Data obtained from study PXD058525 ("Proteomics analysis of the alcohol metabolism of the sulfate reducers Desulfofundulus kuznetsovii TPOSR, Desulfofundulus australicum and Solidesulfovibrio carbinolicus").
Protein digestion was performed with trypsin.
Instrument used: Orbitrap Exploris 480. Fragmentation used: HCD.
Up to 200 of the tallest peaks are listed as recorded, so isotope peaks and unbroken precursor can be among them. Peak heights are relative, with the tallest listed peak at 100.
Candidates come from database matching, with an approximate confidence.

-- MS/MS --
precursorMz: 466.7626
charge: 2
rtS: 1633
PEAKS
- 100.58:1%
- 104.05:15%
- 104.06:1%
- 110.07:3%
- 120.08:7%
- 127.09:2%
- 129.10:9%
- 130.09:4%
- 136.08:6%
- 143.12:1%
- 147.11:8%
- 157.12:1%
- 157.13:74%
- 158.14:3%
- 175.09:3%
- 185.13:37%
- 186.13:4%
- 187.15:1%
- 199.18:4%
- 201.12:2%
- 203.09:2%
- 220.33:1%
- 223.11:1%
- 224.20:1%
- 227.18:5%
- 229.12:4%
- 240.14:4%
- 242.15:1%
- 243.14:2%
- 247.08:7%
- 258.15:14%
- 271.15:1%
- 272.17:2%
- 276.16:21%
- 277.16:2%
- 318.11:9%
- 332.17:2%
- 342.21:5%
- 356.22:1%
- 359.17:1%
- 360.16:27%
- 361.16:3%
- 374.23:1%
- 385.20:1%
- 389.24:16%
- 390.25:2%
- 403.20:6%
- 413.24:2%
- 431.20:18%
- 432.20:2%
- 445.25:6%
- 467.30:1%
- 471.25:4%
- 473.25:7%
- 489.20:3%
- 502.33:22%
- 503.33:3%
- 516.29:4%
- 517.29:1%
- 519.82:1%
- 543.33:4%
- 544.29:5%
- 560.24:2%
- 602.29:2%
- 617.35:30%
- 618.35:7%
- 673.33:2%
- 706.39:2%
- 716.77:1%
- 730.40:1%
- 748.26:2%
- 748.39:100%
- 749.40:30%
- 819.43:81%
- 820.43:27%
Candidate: LAMDLIEK, very strong, 99%
Elemental formula: C41H73N9O13S | Intensity explained: 90% | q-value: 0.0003 | Observed mass: 931.511 Da | Residues the ladder does not order: none
Marked peaks:
y6+	748.39
y7+	819.43
a2+	157.13
b2+	185.13
y5+	617.35
y6+ 13C	749.40
y7+ 13C	820.43
internal MDL	360.16
y4+	502.33
y2+	276.16
b4+	431.20
y3+	389.24
imm(M)	104.05
y2-H2O+	258.15
y1-H2O+	129.10
internal AMD	318.11
y1+	147.11
internal MD	247.08
internal MDLI	473.25
y5+ 13C	618.35
a4+	403.20
internal DLI	342.21
b5+	544.29
internal LI	227.18
internal LI-CO	199.18
a5+	516.29
internal DLIE	471.25
internal DL	229.12
y1-NH3+	130.09
b2+ 13C	186.13
a2+ 13C	158.14
y4+ 13C	503.33
internal AM-CO	175.09
internal MDL 13C	361.16
internal DL-CO	201.12
internal IE	243.14
y3+ 13C	390.25
internal AM	203.09
b4+ 13C	432.20
y2+ 13C	277.16
internal LIE	356.22
a5+ 13C	517.29